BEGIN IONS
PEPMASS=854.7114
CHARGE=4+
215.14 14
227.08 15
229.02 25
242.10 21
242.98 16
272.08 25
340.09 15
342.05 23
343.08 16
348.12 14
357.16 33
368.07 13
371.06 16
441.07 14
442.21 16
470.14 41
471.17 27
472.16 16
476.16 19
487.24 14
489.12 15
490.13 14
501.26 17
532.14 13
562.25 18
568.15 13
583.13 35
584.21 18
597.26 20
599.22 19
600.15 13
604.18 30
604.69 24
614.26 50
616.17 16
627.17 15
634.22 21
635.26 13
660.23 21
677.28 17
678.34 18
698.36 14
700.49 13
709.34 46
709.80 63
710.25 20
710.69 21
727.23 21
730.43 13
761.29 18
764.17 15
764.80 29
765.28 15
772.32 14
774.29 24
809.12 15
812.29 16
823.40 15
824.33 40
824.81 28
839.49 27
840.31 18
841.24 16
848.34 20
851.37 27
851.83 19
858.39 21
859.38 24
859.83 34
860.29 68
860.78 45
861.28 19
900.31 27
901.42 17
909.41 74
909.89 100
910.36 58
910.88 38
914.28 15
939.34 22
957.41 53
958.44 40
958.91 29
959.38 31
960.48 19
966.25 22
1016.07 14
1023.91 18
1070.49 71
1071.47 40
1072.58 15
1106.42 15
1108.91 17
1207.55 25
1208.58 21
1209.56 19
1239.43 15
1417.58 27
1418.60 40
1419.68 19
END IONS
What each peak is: 272.08 = y2 +PR; 501.26 = y4 +TK; 614.26 = y5 +I; 858.39 = y7 +ED; 957.41 = y8 +V; 1070.49 = y9 +I; 1207.55 = y10 +H; 709.34 = y12^2+ +PI; 824.33 = y14^2+ +TE; 860.29 = y15^2+ +A; 909.89 = y16^2+ +V; 958.91 = y17^2+ +V; 242.10 = b2 +LQ; 357.16 = b3 +D; 470.14 = b4 +L; 583.13 = b5 +L; 597.26 = y5-NH3; 1417.58 = y12 or y25^2+; 958.44 = y8 iso1; 1071.47 = y9 iso1; 1208.58 = y10 iso1
Suggested sequence: LQDLLEQVFNGNQVVATEPIHIVEDITKPR, 0.99
Elemental formula: C152H247N41O48
Calculated monoisotopic mass: 3414.8147 Da
Precursor mass error: +0.5 ppm
Backbone bonds with an ion: 16 of 29
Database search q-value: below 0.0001
Protein match: tRNA-2-methylthio-N(6)-dimethylallyladenosine synthase (miaB, Q119H9)
Taxon: Trichodesmium erythraeum
Precursor neutral mass: 3414.816 Da
Order not fixed by the main ion series: L1-Q2, E6-Q13, T17-E18, P19-I20, E24-D25, T27-K28, P29-R30

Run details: Sample source (organism): Trichodesmium erythraeum IMS101. Enzyme: trypsin. The instrument in this experiment was Orbitrap Fusion. Fragment m/z values are accurate only to about 0.5.